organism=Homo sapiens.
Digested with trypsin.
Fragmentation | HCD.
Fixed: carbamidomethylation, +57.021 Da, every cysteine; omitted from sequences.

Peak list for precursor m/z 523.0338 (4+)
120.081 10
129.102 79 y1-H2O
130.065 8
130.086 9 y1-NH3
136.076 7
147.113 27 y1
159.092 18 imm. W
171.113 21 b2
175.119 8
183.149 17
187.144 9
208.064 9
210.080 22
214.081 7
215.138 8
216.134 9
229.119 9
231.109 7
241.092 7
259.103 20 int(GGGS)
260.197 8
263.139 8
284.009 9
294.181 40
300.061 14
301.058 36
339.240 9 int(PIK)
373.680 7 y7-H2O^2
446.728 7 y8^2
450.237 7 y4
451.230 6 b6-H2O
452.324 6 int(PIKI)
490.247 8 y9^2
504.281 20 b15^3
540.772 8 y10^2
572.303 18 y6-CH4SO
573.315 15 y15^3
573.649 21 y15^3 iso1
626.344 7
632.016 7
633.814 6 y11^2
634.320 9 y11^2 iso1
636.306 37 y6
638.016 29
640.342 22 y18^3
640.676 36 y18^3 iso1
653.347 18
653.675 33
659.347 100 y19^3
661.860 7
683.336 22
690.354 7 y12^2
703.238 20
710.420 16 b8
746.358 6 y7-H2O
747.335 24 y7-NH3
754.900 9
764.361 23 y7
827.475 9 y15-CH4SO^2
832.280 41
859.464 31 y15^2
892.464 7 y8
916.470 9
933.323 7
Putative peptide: IGGGSPIKIWTSKQGEGM(ox)VK, probability 99%
Modified residues: oxidation on M18; Precursor error: +1.1 ppm; Explained intensity: 58%; Protein match: Ferrochelatase, mitochondrial (FECH, P22830); Taxon: Homo sapiens; Observed mass: 2088.106 Da